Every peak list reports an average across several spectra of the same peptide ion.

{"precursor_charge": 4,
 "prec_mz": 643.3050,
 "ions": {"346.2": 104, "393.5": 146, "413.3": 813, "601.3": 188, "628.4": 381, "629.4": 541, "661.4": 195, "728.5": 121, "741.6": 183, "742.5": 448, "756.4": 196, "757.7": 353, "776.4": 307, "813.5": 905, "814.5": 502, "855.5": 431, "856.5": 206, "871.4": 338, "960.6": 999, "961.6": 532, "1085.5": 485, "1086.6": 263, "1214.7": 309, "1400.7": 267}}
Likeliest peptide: ALFC(cam)HLAFPLGEEDDDIDVHTR, probability 90%
PTMs: carbamidomethylation on C4
Matched intensity: 79%
Bond coverage: 10 of 21
Residues the ladder does not order: A1-H5, G11-E12, D16-V19, H20-R22
Fragment matches:
960.6	b8
813.5	b7
413.3	y3
629.4	b5
961.6	b8 13C
814.5	b7 13C
1085.5	y9
742.5	b6
855.5	y7
757.7	y13 2+
1214.7	y10
1400.7	y12
1086.6	y9 13C
856.5	y7 13C
601.3	a5

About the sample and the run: organism=Zea mays. MS2 fragmentation method: HCD. Fragments were measured at unit resolution, so match them within 0.5 m/z.